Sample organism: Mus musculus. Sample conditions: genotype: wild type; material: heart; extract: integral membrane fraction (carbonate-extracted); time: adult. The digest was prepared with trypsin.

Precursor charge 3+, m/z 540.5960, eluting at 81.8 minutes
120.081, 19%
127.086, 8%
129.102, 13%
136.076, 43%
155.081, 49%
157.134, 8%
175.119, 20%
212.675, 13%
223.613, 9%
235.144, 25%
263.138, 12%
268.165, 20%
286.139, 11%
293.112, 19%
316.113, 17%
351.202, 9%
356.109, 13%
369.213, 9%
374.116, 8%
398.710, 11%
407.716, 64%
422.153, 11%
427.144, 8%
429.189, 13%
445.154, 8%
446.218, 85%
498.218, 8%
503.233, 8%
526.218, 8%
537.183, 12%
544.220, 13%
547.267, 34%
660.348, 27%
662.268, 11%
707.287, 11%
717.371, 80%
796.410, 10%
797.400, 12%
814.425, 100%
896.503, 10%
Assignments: 175.12 (y1 +R), 446.22 (y3 +PC[+71.0371]), 223.61 (y3^2), 547.27 (y4 +T), 660.35 (y5 +L), 717.37 (y6 +G), 814.43 (y7 +P), 407.72 (y7^2), 263.14 (b2 +VY), 707.29 (b6), 429.19 (y3-NH3), 796.41 (y7-H2O), 797.40 (y7-NH3), 398.71 (y7-H2O^2), 235.14 (a2), 127.09 (int(PG-CO)), 155.08 (int(PG)), 268.17 (int(AVP)), 286.14 (int(DAV)), 293.11 (int(YE)), 316.11 (int(EDA)), 356.11 (int(EED-H2O)), 369.21 (int(PGLT)), 374.12 (int(EED)), 422.15 (int(YEE)), 445.15 (int(EEDA)), 537.18 (int(YEED)), 136.08 (imm(Y))
Leading candidate: VYEEDAVPGLTPC[+71.0371]R
Reliability: 75%
Next best: something unlisted - 25%